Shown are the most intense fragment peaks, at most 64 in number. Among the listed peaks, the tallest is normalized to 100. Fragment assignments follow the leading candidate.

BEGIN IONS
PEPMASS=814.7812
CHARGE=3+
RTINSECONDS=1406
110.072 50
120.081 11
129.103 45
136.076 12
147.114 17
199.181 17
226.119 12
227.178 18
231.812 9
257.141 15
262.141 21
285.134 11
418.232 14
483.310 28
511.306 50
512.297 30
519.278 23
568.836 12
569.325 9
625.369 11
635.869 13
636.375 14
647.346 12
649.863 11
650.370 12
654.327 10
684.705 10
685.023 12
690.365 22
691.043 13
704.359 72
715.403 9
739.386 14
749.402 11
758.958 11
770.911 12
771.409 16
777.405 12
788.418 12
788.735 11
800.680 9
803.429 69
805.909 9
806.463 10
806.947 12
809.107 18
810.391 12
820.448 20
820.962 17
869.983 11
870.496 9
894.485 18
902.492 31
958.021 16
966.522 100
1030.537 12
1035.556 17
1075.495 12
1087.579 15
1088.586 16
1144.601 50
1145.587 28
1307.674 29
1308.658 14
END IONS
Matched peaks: 110.072 = immonium H, 120.081 = immonium F, 129.103 = y_1-H2O, 136.076 = immonium Y, 147.114 = y_1, 199.181 = a_2, 226.119 = int PQ, 227.178 = b_2, 257.141 = int FH-CO, 262.141 = y_2, 285.134 = int FH, 418.232 = y_4, 483.310 = a_4, 511.306 = b_4, 519.278 = y_5, 625.369 = int PQTGKL, 647.346 = y_6, 649.863 = b_11(2+), 650.370 = b_11(2+) M+1, 654.327 = y_13(2+), 690.365 = y_20(3+), 704.359 = y_7, 739.386 = y_21(3+), 770.911 = b_14(2+), 771.409 = b_14(2+) M+1, 803.429 = y_8, 809.107 = p-NH3(3+), 820.448 = b_15(2+), 869.983 = b_16(2+), 894.485 = b_8, 902.492 = y_9, 966.522 = y_19(2+), 1030.537 = y_10, 1087.579 = y_11, 1088.586 = y_11 M+1, 1144.601 = y_12, 1307.674 = y_13
ID: LLFHPQTGKLYGGQVVGQTGVDK
Match confidence: secure
Modifications: none
Formula: C111H176N30O32
Monoisotopic mass: 2441.3067 Da
Mass error: +6.2 ppm
Bonds covered: 16 of 22
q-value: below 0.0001
Organism: Acididesulfobacillus acetoxydans
Measured neutral mass: 2441.322 Da
Residues whose order the peaks leave open: P5-G8, K9-L10, G20-V21

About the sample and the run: Organism of origin: Acididesulfobacillus acetoxydans. Experimental condition: strain: DSM 29876; material: cells; medium: anoxic basal medium with glycerol and yeast extract; time: mid-exponential phase; treatment: sulfate as electron acceptor (20 mM sulfate). Proteins were proteolysed with trypsin. Fragmentation: HCD; instrument: Orbitrap Exploris 480.